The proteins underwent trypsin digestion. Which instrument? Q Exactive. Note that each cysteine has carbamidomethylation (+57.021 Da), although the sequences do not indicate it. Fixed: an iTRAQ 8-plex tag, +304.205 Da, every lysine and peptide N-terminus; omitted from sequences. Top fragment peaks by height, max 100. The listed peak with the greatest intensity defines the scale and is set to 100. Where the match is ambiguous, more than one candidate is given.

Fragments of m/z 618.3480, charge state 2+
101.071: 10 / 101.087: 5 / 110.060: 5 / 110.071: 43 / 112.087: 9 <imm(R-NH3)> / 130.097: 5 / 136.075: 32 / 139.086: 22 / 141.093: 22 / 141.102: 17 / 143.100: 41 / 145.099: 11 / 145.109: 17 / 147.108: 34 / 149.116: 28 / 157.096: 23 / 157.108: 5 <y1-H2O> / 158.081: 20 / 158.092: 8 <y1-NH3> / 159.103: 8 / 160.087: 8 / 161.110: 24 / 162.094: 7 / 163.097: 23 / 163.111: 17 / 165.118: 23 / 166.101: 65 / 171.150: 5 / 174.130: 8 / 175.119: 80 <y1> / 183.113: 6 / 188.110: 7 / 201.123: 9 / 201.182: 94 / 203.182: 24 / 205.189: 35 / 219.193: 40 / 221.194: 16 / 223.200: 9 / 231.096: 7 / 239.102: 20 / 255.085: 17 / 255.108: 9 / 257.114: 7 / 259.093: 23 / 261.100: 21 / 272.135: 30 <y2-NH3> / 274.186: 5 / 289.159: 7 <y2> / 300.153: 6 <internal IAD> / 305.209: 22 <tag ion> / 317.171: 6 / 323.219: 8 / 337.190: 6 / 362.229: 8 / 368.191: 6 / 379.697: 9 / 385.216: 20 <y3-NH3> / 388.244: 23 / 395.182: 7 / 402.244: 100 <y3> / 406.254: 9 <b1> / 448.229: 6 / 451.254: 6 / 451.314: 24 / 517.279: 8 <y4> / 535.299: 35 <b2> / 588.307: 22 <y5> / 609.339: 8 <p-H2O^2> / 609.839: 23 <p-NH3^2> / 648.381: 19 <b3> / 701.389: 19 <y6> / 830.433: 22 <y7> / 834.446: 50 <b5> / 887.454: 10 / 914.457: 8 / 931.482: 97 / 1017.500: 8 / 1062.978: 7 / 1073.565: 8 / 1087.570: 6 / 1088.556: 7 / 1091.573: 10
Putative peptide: TEIADLNR
Assignment confidence: 0.99
Formula: C45[13C]7H90N15[15N]O18
Precursor error: -0.8 ppm
Intensity explained: 31%
Species: Ctenopharyngodon idella
Precursor neutral mass: 1234.681 Da
Order taken from the database: none